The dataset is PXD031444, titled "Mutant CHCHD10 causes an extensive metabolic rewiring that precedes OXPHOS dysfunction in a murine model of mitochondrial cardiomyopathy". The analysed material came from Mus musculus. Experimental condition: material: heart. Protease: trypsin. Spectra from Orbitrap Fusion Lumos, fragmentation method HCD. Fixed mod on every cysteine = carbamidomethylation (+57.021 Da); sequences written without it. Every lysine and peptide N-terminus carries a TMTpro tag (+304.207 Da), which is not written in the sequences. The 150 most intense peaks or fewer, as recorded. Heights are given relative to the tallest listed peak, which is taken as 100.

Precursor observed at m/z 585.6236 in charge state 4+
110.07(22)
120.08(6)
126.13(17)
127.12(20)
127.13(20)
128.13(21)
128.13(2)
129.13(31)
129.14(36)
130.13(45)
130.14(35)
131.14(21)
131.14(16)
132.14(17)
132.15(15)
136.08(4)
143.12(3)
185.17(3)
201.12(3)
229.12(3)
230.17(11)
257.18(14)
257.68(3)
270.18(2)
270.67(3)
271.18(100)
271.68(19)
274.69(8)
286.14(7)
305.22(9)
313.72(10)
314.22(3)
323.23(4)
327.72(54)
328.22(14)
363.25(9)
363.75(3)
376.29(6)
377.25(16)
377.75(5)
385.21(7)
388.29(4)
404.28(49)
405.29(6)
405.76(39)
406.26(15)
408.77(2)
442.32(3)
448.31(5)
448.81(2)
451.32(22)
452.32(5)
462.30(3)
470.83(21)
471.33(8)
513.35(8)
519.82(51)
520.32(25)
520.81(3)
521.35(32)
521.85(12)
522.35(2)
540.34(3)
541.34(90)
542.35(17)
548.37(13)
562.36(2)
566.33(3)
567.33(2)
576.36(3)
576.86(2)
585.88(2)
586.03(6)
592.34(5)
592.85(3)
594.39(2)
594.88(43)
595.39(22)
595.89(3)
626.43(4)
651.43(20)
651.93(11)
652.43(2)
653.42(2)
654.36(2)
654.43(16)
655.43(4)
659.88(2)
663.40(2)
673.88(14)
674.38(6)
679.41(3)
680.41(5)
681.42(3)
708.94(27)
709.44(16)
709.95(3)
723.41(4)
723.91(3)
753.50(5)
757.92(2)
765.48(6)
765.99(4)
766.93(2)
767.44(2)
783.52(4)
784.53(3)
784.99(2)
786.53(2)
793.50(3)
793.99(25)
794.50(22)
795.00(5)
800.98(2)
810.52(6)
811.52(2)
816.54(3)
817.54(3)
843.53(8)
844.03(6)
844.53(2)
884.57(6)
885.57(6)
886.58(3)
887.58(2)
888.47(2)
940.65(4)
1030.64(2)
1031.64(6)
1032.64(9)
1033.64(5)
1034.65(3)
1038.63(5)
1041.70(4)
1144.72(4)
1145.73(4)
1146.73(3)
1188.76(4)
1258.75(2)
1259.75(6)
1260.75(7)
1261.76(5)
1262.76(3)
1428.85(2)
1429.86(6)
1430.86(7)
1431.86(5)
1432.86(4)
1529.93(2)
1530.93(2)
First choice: VHLVGIDIFTGKK, 99%
Mass error: +4.0 ppm
Intensity explained: 80%
Backbone bonds with an ion: 12 of 12
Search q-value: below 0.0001
Neutral mass: 2338.465 Da
Order not fixed by the main ion series: none
Assignments:
110.07: imm(H)
120.08: imm(F)
126.13: reporter ion
127.12: reporter ion
127.13: reporter ion
128.13: reporter ion
128.13: reporter ion
129.13: reporter ion
129.14: reporter ion
130.13: reporter ion
130.14: reporter ion
131.14: reporter ion
131.14: reporter ion
132.14: reporter ion
132.15: reporter ion
201.12: int. ID-CO
229.12: int. ID
270.18: int. LVG
271.18: b(2)++
271.68: b(2)++ iso1
286.14: int. GID
305.22: tag ion
327.72: b(3)++
328.22: b(3)++ iso1
376.29: a(1)+
377.25: b(4)++
377.75: b(4)++ iso1
385.21: int. VGID
404.28: b(1)+
405.29: b(1)+ iso1
405.76: b(5)++
406.26: b(5)++ iso1
442.32: y(2)++
451.32: y(1)+
452.32: y(1)+ iso1
462.30: b(6)++
470.83: y(3)++
471.33: y(3)++ iso1
513.35: a(2)+
519.82: b(7)++
520.32: b(7)++ iso1
521.35: y(4)++
521.85: y(4)++ iso1
522.35: y(4)++ iso2
541.34: b(2)+
542.35: b(2)+ iso1
576.36: b(8)++
576.86: b(8)++ iso1
594.88: y(5)++
595.39: y(5)++ iso1
595.89: y(5)++ iso2
626.43: a(3)+
651.43: y(6)++
651.93: y(6)++ iso1
652.43: y(6)++ iso2
654.43: b(3)+
655.43: b(3)+ iso1
708.94: y(7)++
709.44: y(7)++ iso1
709.95: y(7)++ iso2
753.50: b(4)+
765.48: y(8)++
765.99: y(8)++ iso1
784.99: y(9)-H2O++
793.99: y(9)++
794.50: y(9)++ iso1
795.00: y(9)++ iso2
810.52: b(5)+
811.52: b(5)+ iso1
843.53: y(10)++
844.03: y(10)++ iso1
844.53: y(10)++ iso2
940.65: y(3)+
1038.63: b(7)+
1041.70: y(4)+
1188.76: y(5)+